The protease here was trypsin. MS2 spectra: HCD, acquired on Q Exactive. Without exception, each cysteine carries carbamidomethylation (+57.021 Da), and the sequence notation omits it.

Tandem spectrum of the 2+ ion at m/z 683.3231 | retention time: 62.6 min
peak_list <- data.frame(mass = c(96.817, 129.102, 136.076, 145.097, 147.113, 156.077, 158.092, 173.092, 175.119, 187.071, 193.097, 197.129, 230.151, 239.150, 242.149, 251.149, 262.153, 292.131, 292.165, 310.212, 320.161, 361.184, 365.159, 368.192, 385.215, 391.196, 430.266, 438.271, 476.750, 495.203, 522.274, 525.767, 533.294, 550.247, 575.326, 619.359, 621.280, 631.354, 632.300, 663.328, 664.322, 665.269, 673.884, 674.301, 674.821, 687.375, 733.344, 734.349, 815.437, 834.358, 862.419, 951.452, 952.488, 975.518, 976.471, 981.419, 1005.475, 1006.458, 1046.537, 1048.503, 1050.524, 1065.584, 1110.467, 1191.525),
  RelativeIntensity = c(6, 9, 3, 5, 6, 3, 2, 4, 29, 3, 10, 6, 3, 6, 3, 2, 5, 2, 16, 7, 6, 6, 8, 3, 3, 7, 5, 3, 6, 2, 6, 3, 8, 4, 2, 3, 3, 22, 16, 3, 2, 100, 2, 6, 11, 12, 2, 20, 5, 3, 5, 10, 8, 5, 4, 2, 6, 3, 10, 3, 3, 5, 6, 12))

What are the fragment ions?
175.119 y1 +R
361.184 y3 +AD
632.300 y6 +AAE
834.358 y8 +SD
981.419 y9 +F
1110.467 y10 +E
385.215 b3 +VRE
734.349 b6 +FSD
1005.475 b9 +AAE
1191.525 b11 +AD
158.092 y1-NH3
365.159 y7-H2O(2+)
239.150 b2-NH3
368.192 b3-NH3
674.821 prec-NH3(2+)

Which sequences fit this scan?
1. VREFSDAAEADR - 99%